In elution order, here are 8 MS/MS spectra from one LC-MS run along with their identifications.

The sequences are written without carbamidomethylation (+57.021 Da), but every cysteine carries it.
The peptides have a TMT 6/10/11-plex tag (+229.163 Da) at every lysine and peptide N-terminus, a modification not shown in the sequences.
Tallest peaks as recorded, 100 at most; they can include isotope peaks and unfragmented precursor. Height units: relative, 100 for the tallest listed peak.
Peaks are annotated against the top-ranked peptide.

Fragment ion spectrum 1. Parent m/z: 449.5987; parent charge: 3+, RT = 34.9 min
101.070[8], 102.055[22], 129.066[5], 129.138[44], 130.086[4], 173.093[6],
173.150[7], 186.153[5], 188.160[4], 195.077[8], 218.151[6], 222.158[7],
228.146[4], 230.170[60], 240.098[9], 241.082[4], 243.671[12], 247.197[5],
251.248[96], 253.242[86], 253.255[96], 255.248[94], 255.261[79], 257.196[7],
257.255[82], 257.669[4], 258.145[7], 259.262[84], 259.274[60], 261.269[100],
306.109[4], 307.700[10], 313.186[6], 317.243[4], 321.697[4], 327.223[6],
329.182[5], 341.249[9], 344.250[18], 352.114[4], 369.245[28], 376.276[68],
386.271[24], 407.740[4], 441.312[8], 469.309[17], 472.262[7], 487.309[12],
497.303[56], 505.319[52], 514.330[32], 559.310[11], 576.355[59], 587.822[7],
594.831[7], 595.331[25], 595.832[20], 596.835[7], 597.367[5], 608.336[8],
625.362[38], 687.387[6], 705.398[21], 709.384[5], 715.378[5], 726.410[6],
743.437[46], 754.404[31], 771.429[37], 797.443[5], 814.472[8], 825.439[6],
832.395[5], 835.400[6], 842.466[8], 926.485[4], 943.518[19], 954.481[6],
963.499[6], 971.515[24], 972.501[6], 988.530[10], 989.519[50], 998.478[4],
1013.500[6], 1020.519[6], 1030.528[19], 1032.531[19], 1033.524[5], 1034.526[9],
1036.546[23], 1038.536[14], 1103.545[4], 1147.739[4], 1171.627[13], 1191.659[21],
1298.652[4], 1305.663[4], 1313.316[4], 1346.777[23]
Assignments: {"101.07": "Imm-Q", "102.06": "Imm-E", "129.14": "reporter", "230.17": "tag ion", "257.67": "b(2) 2+", "313.19": "b(3)-NH3 2+", "321.70": "b(3) 2+", "376.28": "y(1)", "386.27": "b(1)", "487.31": "y(2)-H2O", "497.30": "b(2)-NH3", "505.32": "y(2)", "514.33": "b(2)", "576.36": "y(3)", "625.36": "b(3)-NH3", "687.39": "y(4)-H2O", "705.40": "y(4)", "743.44": "a(4)", "754.40": "b(4)-NH3", "771.43": "b(4)", "814.47": "a(5)", "825.44": "b(5)-NH3", "842.47": "b(5)", "943.52": "a(6)", "954.48": "b(6)-NH3", "971.52": "b(6)", "1346.78": "prec"}
Putative IDs: {"RQQEAEK": 0.99}

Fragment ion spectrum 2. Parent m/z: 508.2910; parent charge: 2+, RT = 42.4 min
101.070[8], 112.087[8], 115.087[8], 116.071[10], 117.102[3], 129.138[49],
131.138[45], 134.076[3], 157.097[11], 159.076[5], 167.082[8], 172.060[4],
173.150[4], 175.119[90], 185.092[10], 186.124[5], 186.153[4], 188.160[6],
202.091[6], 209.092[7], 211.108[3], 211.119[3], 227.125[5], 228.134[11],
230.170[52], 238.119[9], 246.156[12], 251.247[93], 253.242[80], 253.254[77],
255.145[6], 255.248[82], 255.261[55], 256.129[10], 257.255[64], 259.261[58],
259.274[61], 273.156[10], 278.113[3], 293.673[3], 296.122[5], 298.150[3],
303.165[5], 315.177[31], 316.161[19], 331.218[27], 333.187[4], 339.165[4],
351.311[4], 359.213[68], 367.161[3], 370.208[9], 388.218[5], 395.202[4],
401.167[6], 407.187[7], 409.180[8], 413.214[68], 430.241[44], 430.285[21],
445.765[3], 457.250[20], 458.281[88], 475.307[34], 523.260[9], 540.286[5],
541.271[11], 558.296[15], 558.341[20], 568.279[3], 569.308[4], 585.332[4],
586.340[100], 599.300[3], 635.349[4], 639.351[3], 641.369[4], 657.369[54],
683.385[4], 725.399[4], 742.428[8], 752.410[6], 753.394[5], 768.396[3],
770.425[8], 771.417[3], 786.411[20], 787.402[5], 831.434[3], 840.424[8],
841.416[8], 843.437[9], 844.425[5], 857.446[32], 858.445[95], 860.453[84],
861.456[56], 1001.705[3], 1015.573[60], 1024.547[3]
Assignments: {"101.07": "Imm-Q", "112.09": "Imm-R-NH3", "129.14": "reporter", "131.14": "reporter", "175.12": "y(1)", "230.17": "tag ion", "238.12": "int(PSA-H2O)", "246.16": "y(2)", "256.13": "int(PSA)", "315.18": "y(3)-H2O", "316.16": "y(3)-NH3", "331.22": "a(1)", "333.19": "y(3)", "359.21": "b(1)", "413.21": "y(4)-NH3", "430.24": "y(4)", "430.29": "a(2)", "458.28": "b(2)", "540.29": "y(5)-H2O", "541.27": "y(5)-NH3", "558.30": "y(5)", "558.34": "a(3)", "569.31": "b(3)-NH3", "586.34": "b(3)", "639.35": "y(6)-H2O", "657.37": "y(6)", "683.39": "b(4)", "742.43": "a(5)", "752.41": "b(5)-H2O", "753.39": "b(5)-NH3", "770.43": "b(5)", "1015.57": "prec"}
Putative IDs: {"EVQPSAR": 0.99}

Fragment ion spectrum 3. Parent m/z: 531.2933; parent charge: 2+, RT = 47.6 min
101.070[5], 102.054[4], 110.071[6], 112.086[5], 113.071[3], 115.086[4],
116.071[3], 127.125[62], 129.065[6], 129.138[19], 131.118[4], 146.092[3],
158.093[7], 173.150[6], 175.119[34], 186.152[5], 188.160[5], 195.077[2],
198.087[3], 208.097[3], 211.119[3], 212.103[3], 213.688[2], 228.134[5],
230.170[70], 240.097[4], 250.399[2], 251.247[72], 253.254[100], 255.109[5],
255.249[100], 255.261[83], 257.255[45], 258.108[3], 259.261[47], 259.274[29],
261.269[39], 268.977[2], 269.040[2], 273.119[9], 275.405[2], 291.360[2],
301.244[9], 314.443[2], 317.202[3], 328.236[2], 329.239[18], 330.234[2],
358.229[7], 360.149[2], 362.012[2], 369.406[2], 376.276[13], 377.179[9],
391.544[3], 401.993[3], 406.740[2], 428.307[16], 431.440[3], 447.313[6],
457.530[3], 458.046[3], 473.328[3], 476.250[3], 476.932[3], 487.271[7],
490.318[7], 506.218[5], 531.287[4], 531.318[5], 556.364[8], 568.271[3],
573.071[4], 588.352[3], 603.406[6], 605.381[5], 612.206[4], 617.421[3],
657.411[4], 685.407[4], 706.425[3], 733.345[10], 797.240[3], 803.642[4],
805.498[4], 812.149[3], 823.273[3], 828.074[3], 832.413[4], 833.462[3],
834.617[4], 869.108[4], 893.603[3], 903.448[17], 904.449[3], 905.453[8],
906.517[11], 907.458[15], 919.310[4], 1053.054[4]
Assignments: {"101.07": "Imm-Q", "102.05": "Imm-E", "112.09": "Imm-R-NH3", "127.13": "reporter", "129.14": "reporter", "158.09": "y(1)-NH3", "175.12": "y(1)", "230.17": "tag ion", "273.12": "y(2)-NH3", "301.24": "a(1)", "329.24": "b(1)", "360.15": "y(3)-NH3", "377.18": "y(3)", "428.31": "b(2)", "506.22": "y(4)", "556.36": "b(3)", "657.41": "a(4)", "685.41": "b(4)", "733.35": "y(6)"}
Putative IDs: {"VVQESDR": 0.90}

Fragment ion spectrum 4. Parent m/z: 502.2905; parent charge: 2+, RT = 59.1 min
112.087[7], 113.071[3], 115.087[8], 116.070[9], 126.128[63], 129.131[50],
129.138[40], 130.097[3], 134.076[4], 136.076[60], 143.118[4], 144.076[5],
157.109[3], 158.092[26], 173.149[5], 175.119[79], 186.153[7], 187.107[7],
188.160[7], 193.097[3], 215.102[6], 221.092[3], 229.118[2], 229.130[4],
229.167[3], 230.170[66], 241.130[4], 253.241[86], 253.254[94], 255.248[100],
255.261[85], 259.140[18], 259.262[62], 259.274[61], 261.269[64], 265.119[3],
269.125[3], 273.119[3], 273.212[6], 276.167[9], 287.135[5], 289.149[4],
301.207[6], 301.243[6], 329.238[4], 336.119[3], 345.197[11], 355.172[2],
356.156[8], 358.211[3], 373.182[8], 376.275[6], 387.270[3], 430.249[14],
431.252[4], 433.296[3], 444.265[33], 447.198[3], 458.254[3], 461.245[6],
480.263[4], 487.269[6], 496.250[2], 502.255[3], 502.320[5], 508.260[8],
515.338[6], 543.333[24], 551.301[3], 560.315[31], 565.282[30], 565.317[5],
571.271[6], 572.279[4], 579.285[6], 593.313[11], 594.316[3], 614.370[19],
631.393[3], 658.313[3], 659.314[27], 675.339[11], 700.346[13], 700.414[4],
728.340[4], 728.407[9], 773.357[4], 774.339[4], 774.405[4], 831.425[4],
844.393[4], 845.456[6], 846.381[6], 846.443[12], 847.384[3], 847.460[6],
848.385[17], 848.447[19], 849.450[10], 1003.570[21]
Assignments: {"112.09": "Imm-R-NH3", "126.13": "reporter", "129.13": "reporter", "129.14": "reporter", "157.11": "y(1)-H2O", "158.09": "y(1)-NH3", "175.12": "y(1)", "230.17": "tag ion", "259.14": "y(2)-NH3", "269.13": "int(ANT-H2O)", "276.17": "y(2)", "287.14": "int(ANT)", "301.24": "a(1)", "329.24": "b(1)", "373.18": "y(3)-NH3", "444.27": "b(2)", "461.25": "y(4)", "515.34": "a(3)", "543.33": "b(3)", "560.32": "y(5)", "614.37": "b(4)", "658.31": "y(6)-NH3", "675.34": "y(6)", "700.41": "a(5)", "728.41": "b(5)", "1003.57": "prec"}
Putative IDs: {"VDVANTR": 0.99}

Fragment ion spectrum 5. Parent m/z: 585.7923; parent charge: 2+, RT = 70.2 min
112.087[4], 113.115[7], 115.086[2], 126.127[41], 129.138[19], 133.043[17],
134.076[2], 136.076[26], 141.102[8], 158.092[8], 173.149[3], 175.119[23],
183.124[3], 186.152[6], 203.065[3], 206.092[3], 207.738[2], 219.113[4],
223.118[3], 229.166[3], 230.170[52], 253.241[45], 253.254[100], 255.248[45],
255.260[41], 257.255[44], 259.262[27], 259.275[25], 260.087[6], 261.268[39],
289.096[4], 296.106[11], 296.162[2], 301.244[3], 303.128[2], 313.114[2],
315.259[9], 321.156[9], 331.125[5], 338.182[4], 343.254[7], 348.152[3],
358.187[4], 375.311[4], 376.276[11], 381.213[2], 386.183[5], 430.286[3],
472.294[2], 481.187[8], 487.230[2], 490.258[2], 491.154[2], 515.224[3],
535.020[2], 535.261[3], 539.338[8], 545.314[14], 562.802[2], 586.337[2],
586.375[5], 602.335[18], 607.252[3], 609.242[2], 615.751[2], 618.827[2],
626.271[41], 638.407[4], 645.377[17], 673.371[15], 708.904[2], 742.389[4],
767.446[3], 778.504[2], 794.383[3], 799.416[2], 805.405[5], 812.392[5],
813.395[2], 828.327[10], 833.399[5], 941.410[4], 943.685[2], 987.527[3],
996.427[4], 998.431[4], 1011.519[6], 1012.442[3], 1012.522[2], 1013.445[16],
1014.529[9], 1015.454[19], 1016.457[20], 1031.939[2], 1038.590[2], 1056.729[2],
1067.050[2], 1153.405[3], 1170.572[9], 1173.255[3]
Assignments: {"112.09": "Imm-R-NH3", "126.13": "reporter", "129.14": "reporter", "133.04": "Imm-C(cam)", "136.08": "Imm-Y", "158.09": "y(1)-NH3", "175.12": "y(1)", "230.17": "tag ion", "260.09": "int(SDG)", "289.10": "int(GAC)", "315.26": "a(1)", "321.16": "y(2)-NH3", "331.13": "int(SDGA)", "338.18": "y(2)", "343.25": "b(1)", "430.29": "b(2)", "481.19": "y(3)-NH3", "545.31": "b(3)", "602.34": "b(4)", "609.24": "y(5)-NH3", "626.27": "y(5)", "645.38": "a(5)", "673.37": "b(5)", "805.41": "a(6)", "828.33": "y(7)", "833.40": "b(6)", "1170.57": "prec"}
Putative IDs: {"LSDGACYR": 0.99}

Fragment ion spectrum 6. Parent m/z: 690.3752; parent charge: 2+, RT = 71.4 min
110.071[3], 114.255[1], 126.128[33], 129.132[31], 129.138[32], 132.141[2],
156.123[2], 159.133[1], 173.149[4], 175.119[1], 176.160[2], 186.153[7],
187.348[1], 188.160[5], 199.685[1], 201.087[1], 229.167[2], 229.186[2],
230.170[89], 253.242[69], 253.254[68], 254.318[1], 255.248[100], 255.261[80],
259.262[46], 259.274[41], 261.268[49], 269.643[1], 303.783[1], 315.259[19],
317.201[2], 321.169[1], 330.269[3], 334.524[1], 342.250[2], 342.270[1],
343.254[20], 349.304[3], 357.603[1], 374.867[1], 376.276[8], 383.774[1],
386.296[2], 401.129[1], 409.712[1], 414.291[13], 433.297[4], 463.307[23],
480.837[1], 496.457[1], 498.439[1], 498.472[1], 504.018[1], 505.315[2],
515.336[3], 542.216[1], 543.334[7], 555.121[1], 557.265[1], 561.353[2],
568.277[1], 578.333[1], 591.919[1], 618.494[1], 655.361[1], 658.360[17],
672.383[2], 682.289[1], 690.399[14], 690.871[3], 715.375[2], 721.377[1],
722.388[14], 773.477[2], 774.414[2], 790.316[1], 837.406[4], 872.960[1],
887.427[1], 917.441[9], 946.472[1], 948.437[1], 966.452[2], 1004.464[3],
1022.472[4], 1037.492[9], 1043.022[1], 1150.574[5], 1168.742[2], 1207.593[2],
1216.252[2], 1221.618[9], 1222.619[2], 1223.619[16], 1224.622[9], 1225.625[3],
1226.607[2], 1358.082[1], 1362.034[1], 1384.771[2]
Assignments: {"126.13": "reporter", "129.13": "reporter", "129.14": "reporter", "230.17": "tag ion", "315.26": "a(1)", "343.25": "b(1)", "376.28": "y(1)", "386.30": "a(2)", "414.29": "b(2)", "463.31": "y(2)", "515.34": "a(3)", "543.33": "b(3)", "578.33": "y(3)", "658.36": "b(4)", "715.38": "b(5)", "722.39": "y(5)", "837.41": "y(6)", "917.44": "b(7)", "948.44": "y(7)-H2O", "966.45": "y(7)", "1004.46": "b(8)", "1037.49": "y(8)"}
Putative IDs: {"LAEDGSDSK": 0.99}

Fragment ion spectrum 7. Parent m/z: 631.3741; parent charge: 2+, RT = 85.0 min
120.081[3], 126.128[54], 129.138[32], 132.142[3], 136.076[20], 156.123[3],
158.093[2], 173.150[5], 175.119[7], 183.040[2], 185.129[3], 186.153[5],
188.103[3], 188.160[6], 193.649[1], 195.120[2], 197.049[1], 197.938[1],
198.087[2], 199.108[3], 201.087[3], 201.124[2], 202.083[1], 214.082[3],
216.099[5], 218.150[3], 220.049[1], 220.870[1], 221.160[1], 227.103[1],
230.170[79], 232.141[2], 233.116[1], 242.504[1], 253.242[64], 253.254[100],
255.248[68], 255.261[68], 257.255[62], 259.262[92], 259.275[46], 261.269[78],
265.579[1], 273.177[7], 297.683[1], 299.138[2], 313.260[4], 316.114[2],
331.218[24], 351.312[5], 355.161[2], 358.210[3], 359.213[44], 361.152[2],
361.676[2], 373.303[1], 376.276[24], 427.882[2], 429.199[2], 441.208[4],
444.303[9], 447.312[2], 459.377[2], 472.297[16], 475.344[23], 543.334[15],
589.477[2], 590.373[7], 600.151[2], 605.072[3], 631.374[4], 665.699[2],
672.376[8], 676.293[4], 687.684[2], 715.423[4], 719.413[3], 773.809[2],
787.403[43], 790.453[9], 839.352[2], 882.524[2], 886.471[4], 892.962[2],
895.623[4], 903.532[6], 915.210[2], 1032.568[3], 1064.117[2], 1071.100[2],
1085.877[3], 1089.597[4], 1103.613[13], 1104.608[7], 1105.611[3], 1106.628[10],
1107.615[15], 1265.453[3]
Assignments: {"126.13": "reporter", "129.14": "reporter", "230.17": "tag ion", "316.11": "int(AED)", "331.22": "a(1)", "359.21": "b(1)", "376.28": "y(1)", "429.20": "int(IAED)", "444.30": "a(2)", "472.30": "b(2)", "475.34": "y(2)", "543.33": "b(3)", "590.37": "y(3)", "631.37": "prec 2+", "672.38": "b(4)", "719.41": "y(4)", "787.40": "b(5)", "790.45": "y(5)", "886.47": "b(6)", "903.53": "y(6)"}
Putative IDs: {"EIAEDVK": 0.99}

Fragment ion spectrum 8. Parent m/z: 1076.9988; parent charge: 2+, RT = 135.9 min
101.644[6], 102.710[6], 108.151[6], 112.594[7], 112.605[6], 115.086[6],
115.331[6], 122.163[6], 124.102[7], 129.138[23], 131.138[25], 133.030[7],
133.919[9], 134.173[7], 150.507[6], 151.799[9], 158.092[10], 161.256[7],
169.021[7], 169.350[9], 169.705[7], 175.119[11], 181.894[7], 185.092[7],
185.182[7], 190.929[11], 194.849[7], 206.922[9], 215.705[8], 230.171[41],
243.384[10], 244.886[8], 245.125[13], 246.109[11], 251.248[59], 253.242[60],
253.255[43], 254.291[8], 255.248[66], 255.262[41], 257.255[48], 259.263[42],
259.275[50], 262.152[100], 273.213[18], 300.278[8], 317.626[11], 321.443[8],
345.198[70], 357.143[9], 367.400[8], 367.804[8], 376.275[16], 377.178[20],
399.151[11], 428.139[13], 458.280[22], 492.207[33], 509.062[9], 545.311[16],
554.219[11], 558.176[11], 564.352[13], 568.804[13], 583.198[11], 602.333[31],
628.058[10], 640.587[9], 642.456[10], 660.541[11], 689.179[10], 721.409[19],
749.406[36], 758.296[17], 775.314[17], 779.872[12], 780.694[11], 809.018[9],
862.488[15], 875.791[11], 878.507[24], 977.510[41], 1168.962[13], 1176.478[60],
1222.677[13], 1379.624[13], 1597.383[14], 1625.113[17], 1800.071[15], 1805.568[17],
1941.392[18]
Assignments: {"129.14": "reporter", "131.14": "reporter", "158.09": "y(1)-NH3", "175.12": "y(1)", "230.17": "tag ion", "245.13": "y(2)-NH3", "262.15": "y(2)", "345.20": "b(1)", "377.18": "y(3)", "399.15": "int(PADD)", "458.28": "b(2)", "492.21": "y(4)", "545.31": "b(3)", "602.33": "b(4)", "721.41": "a(5)", "749.41": "b(5)", "758.30": "y(7)-NH3", "775.31": "y(7)", "862.49": "b(6)", "977.51": "b(7)", "1176.48": "y(11)"}
Putative IDs: {"DLSGFIDGTENPADDDSR": 0.99}

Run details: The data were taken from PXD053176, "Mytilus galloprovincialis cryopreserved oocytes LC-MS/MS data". The material is from Mytilus galloprovincialis. The sample: material: oocytes; multiplexed conditions: seawater control, DMSO 1.5 M, ethylene glycol 1.5 M, each cryoprotectant with flash freezing or monitored slow freezing; fraction: 2. enzyme=trypsin. Instrument of acquisition: LTQ Orbitrap Elite.